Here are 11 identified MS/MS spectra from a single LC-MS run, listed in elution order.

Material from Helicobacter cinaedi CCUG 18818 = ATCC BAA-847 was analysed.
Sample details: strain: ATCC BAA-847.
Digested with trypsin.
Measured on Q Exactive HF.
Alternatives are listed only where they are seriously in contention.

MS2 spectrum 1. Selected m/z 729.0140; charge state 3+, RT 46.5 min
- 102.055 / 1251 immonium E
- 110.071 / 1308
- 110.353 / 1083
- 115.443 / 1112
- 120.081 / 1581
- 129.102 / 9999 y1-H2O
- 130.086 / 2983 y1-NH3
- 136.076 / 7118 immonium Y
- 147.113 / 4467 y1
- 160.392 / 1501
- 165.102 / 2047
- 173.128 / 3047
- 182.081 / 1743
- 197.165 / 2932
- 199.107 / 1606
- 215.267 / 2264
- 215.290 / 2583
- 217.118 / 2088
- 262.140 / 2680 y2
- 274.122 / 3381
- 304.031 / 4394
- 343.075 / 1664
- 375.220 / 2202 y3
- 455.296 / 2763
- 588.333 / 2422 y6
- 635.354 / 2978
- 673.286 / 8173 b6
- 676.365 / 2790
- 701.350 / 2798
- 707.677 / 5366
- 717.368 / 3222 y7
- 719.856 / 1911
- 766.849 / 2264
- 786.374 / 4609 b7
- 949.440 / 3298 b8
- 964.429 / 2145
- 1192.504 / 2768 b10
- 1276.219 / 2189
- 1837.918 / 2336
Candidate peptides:
  TREGNDLYNEM[+15.9949]KEGGVLDK isolated at M+1 (prob. 0.99)
Calculated mass: 2183.0165 Da | Bond coverage: 9 of 18

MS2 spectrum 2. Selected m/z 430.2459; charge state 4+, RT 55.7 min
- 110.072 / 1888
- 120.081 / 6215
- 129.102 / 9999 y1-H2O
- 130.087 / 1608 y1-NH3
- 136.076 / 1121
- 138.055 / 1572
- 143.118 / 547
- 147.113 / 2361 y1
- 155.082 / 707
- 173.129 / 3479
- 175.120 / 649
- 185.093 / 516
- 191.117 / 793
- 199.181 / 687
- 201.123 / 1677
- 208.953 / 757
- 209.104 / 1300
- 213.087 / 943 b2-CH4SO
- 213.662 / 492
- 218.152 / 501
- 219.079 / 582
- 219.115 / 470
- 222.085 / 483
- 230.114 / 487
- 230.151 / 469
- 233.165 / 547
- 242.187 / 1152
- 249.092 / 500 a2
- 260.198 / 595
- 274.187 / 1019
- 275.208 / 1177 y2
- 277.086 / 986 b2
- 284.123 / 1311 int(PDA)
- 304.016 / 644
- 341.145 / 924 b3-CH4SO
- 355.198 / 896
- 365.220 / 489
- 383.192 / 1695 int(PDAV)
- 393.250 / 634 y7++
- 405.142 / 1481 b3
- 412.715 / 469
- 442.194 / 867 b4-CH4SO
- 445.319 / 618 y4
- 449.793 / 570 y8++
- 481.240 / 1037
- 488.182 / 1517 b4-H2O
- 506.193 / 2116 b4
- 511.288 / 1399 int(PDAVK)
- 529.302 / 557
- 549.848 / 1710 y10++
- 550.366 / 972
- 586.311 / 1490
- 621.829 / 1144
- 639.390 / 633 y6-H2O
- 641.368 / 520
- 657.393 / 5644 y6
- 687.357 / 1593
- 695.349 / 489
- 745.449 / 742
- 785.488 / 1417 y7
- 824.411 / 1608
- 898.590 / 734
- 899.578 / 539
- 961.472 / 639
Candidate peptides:
  M[+15.9949]EQTLSIIKPDAVKK isolated at M+1 (prob. 0.99)
Calculated mass: 1715.9492 Da | Bond coverage: 10 of 14

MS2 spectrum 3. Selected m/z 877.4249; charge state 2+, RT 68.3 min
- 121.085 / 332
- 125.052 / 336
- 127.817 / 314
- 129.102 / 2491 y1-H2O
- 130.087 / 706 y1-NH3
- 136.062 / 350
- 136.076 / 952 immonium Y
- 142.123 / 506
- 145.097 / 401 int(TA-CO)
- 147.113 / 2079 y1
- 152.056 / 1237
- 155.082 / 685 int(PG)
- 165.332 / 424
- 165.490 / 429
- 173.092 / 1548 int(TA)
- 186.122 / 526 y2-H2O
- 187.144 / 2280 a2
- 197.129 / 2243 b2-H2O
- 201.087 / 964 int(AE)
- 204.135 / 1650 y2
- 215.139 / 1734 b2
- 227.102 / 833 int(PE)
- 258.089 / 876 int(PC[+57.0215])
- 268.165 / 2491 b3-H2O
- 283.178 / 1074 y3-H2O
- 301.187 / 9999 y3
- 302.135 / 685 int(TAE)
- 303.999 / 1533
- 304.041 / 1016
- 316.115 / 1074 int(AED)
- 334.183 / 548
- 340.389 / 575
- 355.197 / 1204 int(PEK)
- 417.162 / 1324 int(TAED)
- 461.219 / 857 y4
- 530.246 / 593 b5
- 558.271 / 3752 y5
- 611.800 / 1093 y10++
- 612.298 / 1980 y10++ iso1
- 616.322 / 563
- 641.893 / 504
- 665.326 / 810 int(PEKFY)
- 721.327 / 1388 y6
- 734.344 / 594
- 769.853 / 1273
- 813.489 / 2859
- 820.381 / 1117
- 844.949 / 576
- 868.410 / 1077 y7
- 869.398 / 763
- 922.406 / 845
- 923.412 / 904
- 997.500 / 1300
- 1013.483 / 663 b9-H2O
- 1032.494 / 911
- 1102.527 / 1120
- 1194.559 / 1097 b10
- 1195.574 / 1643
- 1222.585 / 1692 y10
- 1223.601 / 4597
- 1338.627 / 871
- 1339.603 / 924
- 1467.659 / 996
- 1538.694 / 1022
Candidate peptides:
  ITAEDPEKFYPC[+57.0215]PGK isolated at M+2 (prob. 0.99)
Calculated mass: 1750.8236 Da | Bond coverage: 9 of 14

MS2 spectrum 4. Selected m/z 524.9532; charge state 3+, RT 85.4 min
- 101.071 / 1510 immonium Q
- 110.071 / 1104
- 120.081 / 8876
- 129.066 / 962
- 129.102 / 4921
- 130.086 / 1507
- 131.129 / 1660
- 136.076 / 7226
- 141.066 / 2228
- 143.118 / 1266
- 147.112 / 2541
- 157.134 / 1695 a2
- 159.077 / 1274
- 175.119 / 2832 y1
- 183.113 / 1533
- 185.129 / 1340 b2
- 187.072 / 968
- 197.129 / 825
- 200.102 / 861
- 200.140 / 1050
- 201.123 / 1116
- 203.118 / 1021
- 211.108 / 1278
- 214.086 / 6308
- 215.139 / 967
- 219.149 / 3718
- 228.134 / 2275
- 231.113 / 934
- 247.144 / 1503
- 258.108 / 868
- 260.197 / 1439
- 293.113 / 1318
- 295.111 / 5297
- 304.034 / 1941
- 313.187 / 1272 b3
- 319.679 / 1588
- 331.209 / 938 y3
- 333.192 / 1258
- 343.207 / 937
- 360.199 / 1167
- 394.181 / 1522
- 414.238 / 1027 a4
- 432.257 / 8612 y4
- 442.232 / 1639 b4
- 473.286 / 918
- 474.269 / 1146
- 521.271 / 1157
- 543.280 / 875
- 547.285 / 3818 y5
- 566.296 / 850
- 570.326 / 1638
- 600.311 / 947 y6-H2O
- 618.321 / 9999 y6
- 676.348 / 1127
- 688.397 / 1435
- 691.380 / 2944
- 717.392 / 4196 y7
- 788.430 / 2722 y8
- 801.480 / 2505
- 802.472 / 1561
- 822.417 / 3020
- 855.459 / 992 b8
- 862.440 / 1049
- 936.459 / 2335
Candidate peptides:
  LAQELTQAVADTGVR isolated at M+1 (prob. 0.99)
Calculated mass: 1570.8315 Da | Bond coverage: 10 of 14

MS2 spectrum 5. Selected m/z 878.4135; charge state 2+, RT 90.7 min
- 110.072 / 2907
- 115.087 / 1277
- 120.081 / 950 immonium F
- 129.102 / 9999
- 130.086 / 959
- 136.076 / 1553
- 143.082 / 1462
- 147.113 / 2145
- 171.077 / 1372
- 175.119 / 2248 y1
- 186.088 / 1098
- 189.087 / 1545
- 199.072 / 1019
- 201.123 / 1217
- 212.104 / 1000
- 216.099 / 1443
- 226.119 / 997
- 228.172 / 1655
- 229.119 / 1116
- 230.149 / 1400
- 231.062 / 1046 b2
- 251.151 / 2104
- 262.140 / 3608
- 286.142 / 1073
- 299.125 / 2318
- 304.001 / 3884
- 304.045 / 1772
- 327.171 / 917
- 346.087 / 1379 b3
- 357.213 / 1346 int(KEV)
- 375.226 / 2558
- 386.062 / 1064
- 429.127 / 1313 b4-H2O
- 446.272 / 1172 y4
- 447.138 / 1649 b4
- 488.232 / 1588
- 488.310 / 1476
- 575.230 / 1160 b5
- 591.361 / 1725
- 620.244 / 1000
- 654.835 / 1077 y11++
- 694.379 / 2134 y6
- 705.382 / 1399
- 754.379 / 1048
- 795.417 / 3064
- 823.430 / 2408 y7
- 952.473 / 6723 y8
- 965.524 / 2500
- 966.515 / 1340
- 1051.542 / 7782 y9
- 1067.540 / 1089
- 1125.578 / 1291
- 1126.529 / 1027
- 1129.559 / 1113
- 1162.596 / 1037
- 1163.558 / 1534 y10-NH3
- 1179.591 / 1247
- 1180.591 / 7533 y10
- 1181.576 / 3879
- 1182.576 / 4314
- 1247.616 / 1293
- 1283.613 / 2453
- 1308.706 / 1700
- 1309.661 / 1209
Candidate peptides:
  N[+0.9840]DDTKEVEETFSIAR isolated at M+1 (prob. 0.90)
Calculated mass: 1753.8006 Da | Bond coverage: 10 of 14

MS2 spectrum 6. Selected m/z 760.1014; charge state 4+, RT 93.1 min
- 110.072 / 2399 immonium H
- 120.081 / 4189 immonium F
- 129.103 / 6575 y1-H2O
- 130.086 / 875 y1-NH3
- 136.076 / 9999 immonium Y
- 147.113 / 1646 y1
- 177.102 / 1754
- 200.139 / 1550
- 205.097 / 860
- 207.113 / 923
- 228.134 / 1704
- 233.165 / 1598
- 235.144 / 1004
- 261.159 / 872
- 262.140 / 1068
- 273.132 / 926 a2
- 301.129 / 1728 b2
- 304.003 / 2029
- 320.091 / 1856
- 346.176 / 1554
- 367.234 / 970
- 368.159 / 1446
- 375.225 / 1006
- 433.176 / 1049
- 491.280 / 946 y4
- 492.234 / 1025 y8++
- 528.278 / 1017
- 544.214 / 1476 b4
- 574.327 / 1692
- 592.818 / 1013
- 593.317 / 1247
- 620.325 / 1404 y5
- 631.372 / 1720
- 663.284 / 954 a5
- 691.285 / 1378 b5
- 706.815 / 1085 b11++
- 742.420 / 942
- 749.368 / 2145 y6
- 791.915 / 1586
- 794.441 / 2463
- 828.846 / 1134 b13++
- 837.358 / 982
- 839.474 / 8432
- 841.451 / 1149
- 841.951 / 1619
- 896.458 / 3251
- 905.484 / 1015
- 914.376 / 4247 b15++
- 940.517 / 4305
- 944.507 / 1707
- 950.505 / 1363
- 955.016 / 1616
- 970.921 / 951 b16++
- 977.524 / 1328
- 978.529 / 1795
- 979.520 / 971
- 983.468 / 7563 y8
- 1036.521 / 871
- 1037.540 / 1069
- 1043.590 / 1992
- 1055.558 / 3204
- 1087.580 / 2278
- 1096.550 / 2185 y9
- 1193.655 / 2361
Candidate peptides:
  HYQDFKSDYLDEN[+0.9840]GNLLSFEESKEK isolated at M+1 (prob. 0.85)
Calculated mass: 3035.3672 Da | Bond coverage: 12 of 24

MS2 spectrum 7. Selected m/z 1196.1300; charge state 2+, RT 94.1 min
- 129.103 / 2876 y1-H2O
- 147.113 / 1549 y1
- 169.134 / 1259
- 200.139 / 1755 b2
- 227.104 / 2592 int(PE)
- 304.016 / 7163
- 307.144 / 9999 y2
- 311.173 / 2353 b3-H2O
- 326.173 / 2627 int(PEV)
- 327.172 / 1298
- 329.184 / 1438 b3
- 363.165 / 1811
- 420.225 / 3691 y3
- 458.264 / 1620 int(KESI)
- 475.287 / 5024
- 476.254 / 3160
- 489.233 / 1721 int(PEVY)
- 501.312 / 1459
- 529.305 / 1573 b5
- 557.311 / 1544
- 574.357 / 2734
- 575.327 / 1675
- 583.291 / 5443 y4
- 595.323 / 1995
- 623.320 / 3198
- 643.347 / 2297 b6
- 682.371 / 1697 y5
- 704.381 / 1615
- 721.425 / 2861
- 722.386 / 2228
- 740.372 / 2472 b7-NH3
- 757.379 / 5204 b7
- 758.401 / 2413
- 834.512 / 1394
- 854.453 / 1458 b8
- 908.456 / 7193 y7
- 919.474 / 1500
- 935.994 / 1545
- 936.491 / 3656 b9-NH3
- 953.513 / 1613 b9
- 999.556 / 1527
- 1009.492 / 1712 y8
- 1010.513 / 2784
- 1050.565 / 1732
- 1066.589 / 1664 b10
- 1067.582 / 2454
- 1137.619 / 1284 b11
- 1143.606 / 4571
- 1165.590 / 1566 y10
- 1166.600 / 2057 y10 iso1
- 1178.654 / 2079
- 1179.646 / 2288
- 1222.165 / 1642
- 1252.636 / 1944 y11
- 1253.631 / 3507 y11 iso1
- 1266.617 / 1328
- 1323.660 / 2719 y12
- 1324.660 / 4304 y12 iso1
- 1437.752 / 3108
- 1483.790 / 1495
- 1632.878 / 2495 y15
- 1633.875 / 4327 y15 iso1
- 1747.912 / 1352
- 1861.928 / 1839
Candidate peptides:
  AKESINNPVIASGVTPEVYIC[+57.0215]K isolated at M+2 (prob. 0.99)
Calculated mass: 2388.2359 Da | Bond coverage: 17 of 21

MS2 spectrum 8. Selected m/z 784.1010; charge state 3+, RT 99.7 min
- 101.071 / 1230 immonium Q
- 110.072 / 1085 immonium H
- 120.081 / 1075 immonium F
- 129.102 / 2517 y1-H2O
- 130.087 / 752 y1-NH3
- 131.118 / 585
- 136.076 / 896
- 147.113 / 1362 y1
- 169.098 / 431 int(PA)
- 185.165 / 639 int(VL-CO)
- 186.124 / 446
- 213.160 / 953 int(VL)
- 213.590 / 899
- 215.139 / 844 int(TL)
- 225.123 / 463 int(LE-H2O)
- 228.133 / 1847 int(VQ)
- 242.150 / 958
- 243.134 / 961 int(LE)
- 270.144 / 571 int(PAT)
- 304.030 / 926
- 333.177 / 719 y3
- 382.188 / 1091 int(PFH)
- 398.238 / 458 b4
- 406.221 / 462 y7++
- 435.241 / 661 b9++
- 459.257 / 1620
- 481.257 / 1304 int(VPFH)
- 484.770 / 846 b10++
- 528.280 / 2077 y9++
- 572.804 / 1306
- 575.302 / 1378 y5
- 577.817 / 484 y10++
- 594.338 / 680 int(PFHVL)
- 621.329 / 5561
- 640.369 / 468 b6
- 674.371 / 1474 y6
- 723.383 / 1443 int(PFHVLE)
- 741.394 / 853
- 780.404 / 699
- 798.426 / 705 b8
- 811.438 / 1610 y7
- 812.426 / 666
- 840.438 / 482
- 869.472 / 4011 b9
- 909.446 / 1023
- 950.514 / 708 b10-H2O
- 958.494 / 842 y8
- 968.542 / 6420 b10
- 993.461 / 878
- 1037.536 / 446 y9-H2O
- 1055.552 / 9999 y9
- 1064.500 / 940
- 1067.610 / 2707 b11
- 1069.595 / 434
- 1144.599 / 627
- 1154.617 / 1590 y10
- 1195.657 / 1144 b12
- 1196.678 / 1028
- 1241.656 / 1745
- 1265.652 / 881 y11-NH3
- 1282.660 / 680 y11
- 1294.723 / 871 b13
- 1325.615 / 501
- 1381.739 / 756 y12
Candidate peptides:
  KPATLETGAVVQVPFHVLEGEK isolated at M+1 (prob. 0.99)
Calculated mass: 2348.2740 Da | Bond coverage: 14 of 21

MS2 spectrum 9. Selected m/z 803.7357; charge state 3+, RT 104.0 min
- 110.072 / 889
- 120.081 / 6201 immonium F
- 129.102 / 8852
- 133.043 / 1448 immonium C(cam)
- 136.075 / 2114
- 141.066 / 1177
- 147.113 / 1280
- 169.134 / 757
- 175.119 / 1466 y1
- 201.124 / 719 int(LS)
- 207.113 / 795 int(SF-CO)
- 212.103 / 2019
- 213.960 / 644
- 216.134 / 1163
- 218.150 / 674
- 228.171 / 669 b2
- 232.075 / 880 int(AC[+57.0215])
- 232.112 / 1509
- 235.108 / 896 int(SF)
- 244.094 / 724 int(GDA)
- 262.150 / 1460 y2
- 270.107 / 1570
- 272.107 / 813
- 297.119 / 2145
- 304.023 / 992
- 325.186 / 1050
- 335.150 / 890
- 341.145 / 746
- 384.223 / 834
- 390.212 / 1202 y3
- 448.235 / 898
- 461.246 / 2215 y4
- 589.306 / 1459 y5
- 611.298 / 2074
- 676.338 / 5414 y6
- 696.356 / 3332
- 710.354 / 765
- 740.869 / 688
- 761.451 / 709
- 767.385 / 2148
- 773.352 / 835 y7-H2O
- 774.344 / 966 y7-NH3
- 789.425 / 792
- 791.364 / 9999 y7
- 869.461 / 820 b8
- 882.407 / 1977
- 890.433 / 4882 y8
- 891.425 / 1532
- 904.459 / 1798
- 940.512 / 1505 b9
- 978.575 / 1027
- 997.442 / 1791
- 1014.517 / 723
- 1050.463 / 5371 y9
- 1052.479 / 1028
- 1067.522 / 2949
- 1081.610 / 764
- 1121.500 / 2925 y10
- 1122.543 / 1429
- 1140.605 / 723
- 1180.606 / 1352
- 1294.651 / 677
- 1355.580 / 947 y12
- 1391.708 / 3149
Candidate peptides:
  VKIDLQGDALSFAC[+57.0215]VDSQAQSR isolated at M+1 (prob. 0.99)
Calculated mass: 2407.1802 Da | Bond coverage: 14 of 21

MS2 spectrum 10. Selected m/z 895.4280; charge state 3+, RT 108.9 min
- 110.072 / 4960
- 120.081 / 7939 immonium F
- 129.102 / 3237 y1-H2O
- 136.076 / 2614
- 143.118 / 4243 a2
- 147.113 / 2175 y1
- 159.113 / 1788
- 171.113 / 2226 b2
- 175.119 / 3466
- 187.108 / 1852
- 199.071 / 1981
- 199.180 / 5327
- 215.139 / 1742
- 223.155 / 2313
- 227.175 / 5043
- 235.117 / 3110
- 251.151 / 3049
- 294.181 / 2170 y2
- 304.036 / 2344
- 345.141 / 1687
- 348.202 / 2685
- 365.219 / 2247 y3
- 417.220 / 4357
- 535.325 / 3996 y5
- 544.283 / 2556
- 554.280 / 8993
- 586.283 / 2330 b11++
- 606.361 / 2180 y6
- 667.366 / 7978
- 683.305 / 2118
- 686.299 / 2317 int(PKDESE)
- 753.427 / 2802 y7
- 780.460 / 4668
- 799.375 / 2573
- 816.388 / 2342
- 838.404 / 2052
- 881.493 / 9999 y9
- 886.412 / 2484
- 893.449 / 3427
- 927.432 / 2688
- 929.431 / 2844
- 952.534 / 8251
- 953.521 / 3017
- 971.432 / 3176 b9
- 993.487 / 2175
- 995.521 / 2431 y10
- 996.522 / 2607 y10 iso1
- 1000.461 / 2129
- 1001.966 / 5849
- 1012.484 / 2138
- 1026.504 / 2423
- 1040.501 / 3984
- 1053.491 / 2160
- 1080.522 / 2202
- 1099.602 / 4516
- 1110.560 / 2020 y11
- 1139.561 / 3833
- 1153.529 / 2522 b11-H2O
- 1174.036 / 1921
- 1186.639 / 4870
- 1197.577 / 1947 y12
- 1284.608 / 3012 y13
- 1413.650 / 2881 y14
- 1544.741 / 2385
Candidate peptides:
  GIDPKDESELSVESSDNGAFAGLAFK isolated at M+1 (prob. 0.99)
Calculated mass: 2682.2661 Da | Bond coverage: 15 of 25

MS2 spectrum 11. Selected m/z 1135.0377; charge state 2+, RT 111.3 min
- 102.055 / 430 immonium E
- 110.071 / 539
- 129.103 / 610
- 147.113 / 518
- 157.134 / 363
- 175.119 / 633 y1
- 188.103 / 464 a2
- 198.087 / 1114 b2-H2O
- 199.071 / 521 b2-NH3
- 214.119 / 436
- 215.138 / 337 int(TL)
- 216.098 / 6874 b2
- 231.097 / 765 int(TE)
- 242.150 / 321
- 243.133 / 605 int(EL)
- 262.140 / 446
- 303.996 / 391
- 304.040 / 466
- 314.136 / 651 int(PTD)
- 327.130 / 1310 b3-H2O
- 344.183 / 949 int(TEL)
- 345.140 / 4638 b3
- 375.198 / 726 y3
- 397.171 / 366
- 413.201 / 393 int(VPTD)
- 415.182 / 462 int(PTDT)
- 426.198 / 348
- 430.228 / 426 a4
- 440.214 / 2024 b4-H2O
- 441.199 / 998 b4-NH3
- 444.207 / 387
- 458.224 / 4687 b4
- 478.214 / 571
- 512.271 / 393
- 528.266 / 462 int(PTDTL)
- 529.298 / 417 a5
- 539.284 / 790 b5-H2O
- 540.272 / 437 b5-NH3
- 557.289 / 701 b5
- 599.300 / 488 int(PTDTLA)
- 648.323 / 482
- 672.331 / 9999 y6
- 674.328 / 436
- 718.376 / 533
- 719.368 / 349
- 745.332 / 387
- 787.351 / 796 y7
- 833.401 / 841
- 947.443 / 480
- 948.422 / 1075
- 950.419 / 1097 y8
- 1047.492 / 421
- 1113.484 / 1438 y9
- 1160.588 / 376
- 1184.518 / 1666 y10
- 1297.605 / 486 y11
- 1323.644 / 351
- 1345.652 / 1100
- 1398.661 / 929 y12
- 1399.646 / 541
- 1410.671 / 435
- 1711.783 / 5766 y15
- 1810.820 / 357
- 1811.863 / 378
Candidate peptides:
  NTELVPTDTLAYYDPAEAER isolated at M+1 (prob. 0.99)
Calculated mass: 2267.0594 Da | Bond coverage: 13 of 19